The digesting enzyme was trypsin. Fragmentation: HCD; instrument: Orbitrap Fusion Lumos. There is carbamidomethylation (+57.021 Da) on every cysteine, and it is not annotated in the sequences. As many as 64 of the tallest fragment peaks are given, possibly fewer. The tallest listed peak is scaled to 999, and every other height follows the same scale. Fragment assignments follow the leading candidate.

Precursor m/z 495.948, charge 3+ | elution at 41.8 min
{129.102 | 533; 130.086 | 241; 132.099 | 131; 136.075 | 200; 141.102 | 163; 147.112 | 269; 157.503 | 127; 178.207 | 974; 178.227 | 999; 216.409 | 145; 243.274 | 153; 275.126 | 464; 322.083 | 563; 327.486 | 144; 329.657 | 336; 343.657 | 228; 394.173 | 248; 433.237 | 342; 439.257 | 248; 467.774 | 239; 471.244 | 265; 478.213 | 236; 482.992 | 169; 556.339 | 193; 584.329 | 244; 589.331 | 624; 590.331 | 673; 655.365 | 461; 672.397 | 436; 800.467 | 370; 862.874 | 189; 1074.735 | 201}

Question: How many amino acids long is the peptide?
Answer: Peptide length = 13 residues.

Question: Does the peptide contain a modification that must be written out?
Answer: Yes: a diglycine remnant of ubiquitin on K7.

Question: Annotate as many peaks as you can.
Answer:
147.11,y_1 +K
433.24,y_4 +GTQ
589.33,y_6 +GV
471.24,b_4
584.33,b_5 +I
655.37,b_6 +A
129.10,y_1-H2O
130.09,y_1-NH3

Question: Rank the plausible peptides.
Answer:
#1 RWAGIAK(gg)GVGTQK | almost certain

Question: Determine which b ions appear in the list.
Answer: b4, b5 and b6.